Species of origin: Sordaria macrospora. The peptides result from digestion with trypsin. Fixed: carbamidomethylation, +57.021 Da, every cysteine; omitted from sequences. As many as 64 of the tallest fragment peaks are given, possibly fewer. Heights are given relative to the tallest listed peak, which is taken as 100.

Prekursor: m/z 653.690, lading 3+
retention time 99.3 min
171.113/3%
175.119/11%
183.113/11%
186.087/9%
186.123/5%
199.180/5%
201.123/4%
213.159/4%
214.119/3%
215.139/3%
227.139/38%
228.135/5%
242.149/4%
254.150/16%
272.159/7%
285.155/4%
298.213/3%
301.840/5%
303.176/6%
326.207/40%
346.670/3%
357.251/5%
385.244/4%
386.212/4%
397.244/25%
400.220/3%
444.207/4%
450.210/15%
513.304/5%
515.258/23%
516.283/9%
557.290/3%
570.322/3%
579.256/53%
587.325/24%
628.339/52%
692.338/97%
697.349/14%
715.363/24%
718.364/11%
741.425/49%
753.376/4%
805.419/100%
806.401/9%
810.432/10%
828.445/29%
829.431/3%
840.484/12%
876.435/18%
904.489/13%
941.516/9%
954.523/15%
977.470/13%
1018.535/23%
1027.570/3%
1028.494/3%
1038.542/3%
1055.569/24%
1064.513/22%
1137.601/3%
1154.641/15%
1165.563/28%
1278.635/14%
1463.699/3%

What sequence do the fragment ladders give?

Since the precursor at m/z 653.690 has charge 3+, its neutral mass is 1958.048 Da.

With water plus a proton (19.018) as the starting point, the y ladder from the C-terminus reads:
y1 175.119: +156.101 = R
y2 303.176: +128.057 = Q
y3 450.210: +147.034 = M(+15.99)
y4 579.256: +129.046 = E
y5 692.338: +113.082 = L/I
y6 805.419: +113.081 = L/I
y7 904.489: +99.070 = V
y8 1018.535: +114.046 = N
Going from the last y ion to the whole peptide (MH+): 940.52 = residues left unassigned

The b-ion series, read from the N-terminus, with a start of 1.007 (one proton):
b2 201.123: +200.116 = maybe L/I + S, or T + V; order not shown
b3 272.159: +71.036 = A
b4 385.244: +113.085 = L/I
b5 513.304: +128.060 = Q
b7 715.363: +202.059 = maybe A + M, or D + S; order not shown
b8 828.445: +113.082 = L/I
b9 941.516: +113.071 = L/I
b10 1055.569: +114.053 = N
b11 1154.641: +99.072 = V

Combined: <200.116>ALQ<202.059>LLNVLLEM(ox)QR. These steps give only the mass of each gap. L stands for leucine or isoleucine, which have the same mass.

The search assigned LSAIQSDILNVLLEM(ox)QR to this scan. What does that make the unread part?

200.116: LS, 200.116 by calculation
202.059: SD, 202.059 by calculation
The whole peptide comes to 1958.051 Da, against 1958.048 measured.

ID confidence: 0.99
Ion assignments:
175.12  y1
183.11  b2-H2O
186.12  internal-NV-CO
201.12  b2
213.16  internal-VL
214.12  internal-NV
228.14  internal-LN
242.15  internal-IQ
254.15  b3-H2O
272.16  b3
303.18  y2
346.67  y5++
357.25  a4
385.24  b4
386.21  y3-CH4SO
400.22  internal-SAIQ
444.21  internal-IQSD
450.21  y3
513.30  b5
515.26  y4-CH4SO
579.26  y4
628.34  y5-CH4SO
692.34  y5
697.35  b7-H2O
715.36  b7
741.43  y6-CH4SO
805.42  y6
810.43  b8-H2O
828.45  b8
904.49  y7
941.52  b9
1018.54  y8
1027.57  a10
1038.54  b10-NH3
1055.57  b10
1137.60  b11-NH3
1154.64  b11